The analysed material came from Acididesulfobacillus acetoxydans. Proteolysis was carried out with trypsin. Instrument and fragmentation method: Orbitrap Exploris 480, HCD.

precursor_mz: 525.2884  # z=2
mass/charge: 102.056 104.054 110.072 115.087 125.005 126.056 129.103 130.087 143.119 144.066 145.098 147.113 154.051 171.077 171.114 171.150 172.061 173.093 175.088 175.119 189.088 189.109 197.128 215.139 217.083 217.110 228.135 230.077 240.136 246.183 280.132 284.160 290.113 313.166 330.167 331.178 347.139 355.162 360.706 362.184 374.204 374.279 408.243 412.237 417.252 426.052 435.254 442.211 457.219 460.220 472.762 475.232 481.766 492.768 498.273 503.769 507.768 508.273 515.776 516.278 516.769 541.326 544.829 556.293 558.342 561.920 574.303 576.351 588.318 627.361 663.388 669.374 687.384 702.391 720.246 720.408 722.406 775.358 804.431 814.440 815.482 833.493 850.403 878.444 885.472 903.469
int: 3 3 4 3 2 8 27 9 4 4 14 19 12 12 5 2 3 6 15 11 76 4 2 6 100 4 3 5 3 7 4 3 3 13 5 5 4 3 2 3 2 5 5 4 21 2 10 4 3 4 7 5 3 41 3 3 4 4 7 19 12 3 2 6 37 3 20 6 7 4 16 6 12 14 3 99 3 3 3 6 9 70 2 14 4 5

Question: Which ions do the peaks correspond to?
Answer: 147.113 is y1, 246.183 is y2, 374.279 is y3, 576.351 is y4, 663.388 is y5, 720.408 is y6, 360.706 is y6²⁺, 833.493 is y7, 417.252 is y7²⁺, 481.766 is y8²⁺, 217.083 is b2, 330.167 is b3, 903.469 is b8, 129.103 is y1-H2O, 130.087 is y1-NH3, 558.342 is y4-H2O, 702.391 is y6-H2O, 815.482 is y7-H2O, 408.243 is y7-H2O²⁺, 472.762 is y8-H2O²⁺, 189.088 is a2, 516.278 is prec-H2O²⁺, 516.769 is prec-NH3²⁺, 143.119 is int IG-CO, 171.114 is int IG, 290.113 is int SW[Oxidation], 331.178 is int W[Oxidation]K, 347.139 is int GSW[Oxidation], 460.220 is int IGSW[Oxidation], 475.232 is int GSW[Oxidation]K, 102.056 is imm(E)

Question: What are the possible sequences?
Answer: SEIGSW[Oxidation]KVK
How sure: 90%

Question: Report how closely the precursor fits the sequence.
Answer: m/z (calc) = 525.2849; error = +6.6 ppm.

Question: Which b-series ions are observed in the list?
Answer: b2, b3 and b8.